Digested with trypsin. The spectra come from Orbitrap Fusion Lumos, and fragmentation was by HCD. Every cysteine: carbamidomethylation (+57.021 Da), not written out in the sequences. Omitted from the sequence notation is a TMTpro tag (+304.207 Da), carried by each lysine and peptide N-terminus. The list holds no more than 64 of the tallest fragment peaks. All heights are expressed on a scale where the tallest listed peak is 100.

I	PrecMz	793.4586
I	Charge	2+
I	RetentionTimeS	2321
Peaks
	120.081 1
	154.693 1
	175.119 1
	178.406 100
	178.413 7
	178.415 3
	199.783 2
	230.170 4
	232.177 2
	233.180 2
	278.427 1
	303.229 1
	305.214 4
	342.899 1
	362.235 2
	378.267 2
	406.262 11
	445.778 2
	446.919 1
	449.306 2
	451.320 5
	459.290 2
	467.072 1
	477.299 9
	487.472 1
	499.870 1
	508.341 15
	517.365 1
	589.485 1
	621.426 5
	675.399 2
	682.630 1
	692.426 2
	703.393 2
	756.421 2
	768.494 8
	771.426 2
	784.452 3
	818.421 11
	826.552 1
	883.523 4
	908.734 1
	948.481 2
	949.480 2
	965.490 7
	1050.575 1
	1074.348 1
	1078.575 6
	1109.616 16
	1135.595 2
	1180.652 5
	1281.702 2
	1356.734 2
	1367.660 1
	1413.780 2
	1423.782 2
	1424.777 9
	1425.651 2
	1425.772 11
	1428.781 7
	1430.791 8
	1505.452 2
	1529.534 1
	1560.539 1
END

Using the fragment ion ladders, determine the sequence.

Precursor record: m/z 793.4586 | charge 2+ | neutral mass 1584.903 Da.

y-ion ladder, read starting at the C-terminus, from H2O plus a proton (19.018):
y1 451.320: +432.302 = K(+304.21)
y2 508.341: +57.021 = G
y3 621.426: +113.085 = L/I
y4 768.494: +147.068 = F
y5 883.523: +115.029 = D
y7 1109.616: +226.093 = a gap, perhaps E + P
y8 1180.652: +71.036 = A
MH+ minus the last y ion: 405.26 = T with the terminal +304.21

The b ladder begins at 1.007 (a proton) and is read from the N-terminus:
b1 406.262: +405.255 = T with the terminal +304.21
b2 477.299: +71.037 = A
b4 703.393: +226.094 = a gap, perhaps E + P
b5 818.421: +115.028 = D
b6 965.490: +147.069 = F
b7 1078.575: +113.085 = L/I
b8 1135.595: +57.020 = G
Step from the final b ion to the whole peptide (MH+ - H2O): 432.30 = K(+304.21)

Combined: TA<226.094>DFLGK. These steps give only the mass of each gap. L stands for leucine or isoleucine, which have the same mass.

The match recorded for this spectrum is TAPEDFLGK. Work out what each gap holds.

226.094 = PE (calculated 226.095)
Peptide mass: 1584.901 Da (calculated).

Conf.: almost certain, 99%
Ion assignments: 451.320 -> y1, 508.341 -> y2, 621.426 -> y3, 768.494 -> y4, 883.523 -> y5, 1109.616 -> y7, 1180.652 -> y8, 406.262 -> b1, 477.299 -> b2, 703.393 -> b4, 818.421 -> b5, 965.490 -> b6, 1078.575 -> b7, 1135.595 -> b8, 459.290 -> b2-H2O, 378.267 -> a1, 449.306 -> a2, 675.399 -> a4, 1050.575 -> a7, 784.452 -> p-H2O²⁺, 120.081 -> imm. F, 305.214 -> tag ion